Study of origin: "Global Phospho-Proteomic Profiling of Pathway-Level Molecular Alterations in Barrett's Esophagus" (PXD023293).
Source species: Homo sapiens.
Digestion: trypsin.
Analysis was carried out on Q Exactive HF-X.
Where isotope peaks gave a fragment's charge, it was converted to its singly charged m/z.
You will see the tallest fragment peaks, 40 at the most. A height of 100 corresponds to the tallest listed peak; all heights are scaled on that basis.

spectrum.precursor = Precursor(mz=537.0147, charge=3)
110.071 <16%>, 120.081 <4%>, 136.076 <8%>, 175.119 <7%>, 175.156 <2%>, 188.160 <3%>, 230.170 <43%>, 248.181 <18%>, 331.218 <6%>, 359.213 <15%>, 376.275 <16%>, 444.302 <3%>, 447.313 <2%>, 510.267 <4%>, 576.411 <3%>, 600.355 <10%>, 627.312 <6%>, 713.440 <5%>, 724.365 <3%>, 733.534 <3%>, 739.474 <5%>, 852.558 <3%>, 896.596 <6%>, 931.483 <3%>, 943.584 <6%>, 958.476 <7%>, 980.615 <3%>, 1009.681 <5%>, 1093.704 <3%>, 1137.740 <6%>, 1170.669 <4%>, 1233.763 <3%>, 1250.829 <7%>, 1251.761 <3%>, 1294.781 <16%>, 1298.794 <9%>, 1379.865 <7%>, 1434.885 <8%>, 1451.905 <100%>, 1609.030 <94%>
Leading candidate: [+229.1629]-EIQIYK[+229.1629]K[+229.1629]
P(correct): 99%
Mods: a TMT 6/10/11-plex tag on the N-terminus, a TMT 6/10/11-plex tag on K6 and a TMT 6/10/11-plex tag on K7
Molecular formula: C67[13C]12H132N13[15N]3O18
Monoisotopic mass: 1608.0219 Da
Precursor mass error: +0.2 ppm
Share of listed intensity explained: 48%
Backbone bonds with an ion: 6 of 6
Protein match: Apolipoprotein B-100 (APOB, P04114)
Position in protein: 3767-3773
Protein's organism: Homo sapiens
Observed mass: 1608.022 Da
Peak identities:
110.071 <16%> "?", 120.081 <4%> "?", 136.076 <8%> "imm. Y", 175.119 <7%> "?", 175.156 <2%> "?", 188.160 <3%> "?", 230.170 <43%> "tag ion", 248.181 <18%> "?", 331.218 <6%> "a1", 359.213 <15%> "b1", 376.275 <16%> "y1", 444.302 <3%> "a2", 447.313 <2%> "?", 510.267 <4%> "?", 576.411 <3%> "?", 600.355 <10%> "b3", 627.312 <6%> "?", 713.440 <5%> "b4", 724.365 <3%> "?", 733.534 <3%> "y2", 739.474 <5%> "?", 852.558 <3%> "?", 896.596 <6%> "y3", 931.483 <3%> "?", 943.584 <6%> "?", 958.476 <7%> "?", 980.615 <3%> "?", 1009.681 <5%> "y4", 1093.704 <3%> "?", 1137.740 <6%> "y5", 1170.669 <4%> "?", 1233.763 <3%> "b6", 1250.829 <7%> "y6", 1251.761 <3%> "?", 1294.781 <16%> "?", 1298.794 <9%> "?", 1379.865 <7%> "?", 1434.885 <8%> "?", 1451.905 <100%> "?", 1609.030 <94%> "parent"